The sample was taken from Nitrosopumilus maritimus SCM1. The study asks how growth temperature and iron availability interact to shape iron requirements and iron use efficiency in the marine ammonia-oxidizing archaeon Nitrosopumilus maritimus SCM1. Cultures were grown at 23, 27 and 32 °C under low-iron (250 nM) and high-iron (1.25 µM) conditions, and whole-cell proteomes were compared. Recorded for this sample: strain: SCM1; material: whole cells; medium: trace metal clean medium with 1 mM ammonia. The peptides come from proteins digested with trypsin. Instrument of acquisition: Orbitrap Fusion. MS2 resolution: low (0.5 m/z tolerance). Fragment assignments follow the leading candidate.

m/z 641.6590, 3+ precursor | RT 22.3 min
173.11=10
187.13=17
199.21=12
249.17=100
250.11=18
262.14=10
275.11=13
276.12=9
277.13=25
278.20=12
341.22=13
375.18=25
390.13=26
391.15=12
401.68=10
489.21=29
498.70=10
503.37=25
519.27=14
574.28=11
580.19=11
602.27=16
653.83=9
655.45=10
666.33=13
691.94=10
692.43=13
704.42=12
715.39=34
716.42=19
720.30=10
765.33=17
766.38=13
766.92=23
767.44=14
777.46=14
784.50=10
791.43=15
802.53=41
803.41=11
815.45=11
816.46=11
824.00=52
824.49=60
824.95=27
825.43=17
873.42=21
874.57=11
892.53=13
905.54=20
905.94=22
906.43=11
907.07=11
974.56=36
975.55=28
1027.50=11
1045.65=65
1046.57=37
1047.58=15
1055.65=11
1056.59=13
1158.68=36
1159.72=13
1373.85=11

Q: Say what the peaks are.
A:
262.14  y2
375.18  y3
503.37  y4
715.39  y6
802.53  y7
873.42  y8
974.56  y9
1045.65  y10
1158.68  y11
580.19  y11++
766.92  y14++
824.00  y15++
905.54  y16++
277.13  b2
666.33  b5
765.33  b6
249.17  a2
716.42  y6 13C
803.41  y7 13C
874.57  y8 13C
1046.57  y10 13C
1159.72  y11 13C

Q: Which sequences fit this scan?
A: LYNC[Carbamidomethyl]DVIATASPDKLDK - secure

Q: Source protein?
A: Alcohol dehydrogenase zinc-binding domain protein (Nmar_1622, A9A640), residues 195 to 211.

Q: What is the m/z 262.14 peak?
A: m/z 262.14 is labelled y2, which refers to the last 2 residues (DK), charge 1+.